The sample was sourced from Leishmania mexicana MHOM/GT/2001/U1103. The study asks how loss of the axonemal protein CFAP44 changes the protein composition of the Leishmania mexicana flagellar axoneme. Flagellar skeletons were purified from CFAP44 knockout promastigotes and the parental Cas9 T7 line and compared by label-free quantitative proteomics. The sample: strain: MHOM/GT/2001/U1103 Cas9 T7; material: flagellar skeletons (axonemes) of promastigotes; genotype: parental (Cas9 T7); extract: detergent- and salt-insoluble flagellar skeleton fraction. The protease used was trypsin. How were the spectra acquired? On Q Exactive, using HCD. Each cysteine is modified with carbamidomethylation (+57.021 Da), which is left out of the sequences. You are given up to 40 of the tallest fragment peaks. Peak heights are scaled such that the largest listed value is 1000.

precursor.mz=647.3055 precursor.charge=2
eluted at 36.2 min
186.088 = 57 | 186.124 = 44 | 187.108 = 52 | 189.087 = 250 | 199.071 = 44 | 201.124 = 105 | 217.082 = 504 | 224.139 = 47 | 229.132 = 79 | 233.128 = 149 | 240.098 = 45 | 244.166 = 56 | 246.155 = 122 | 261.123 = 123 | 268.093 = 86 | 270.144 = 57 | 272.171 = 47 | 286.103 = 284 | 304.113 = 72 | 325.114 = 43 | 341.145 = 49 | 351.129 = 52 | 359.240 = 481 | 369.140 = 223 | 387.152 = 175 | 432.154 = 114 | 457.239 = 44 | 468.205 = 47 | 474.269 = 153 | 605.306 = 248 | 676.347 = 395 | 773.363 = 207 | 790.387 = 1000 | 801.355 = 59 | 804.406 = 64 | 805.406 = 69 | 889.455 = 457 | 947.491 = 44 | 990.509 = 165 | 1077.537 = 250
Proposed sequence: TDSTVNAMDIAR
Estimated confidence: high
Theoretical neutral mass: 1292.6031 Da
Error: -5.1 ppm
Intensity explained: 79%
Bond coverage: 9 of 11
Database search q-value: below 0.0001
Protein match: Mitochondrial ATP-dependent zinc metallopeptidase (LMXM_36_2710, E9AT49)
Position in protein: 284-295
Residues the ladder does not order: T1-D2, A11-R12
Explained peaks: internal-NA = 186.088; a(2) = 189.087; b(2)-H2O = 199.071; internal-TV = 201.124; b(2) = 217.082; y(2)-NH3 = 229.132; y(2) = 246.155; b(3)-H2O = 286.103; b(3) = 304.113; y(3) = 359.240; b(4)-H2O = 387.152; internal-NAMD = 432.154; y(4)-NH3 = 457.239; y(4) = 474.269; y(5) = 605.306; y(6) = 676.347; y(7)-NH3 = 773.363; y(7) = 790.387; y(8) = 889.455; y(9) = 990.509; y(10) = 1077.537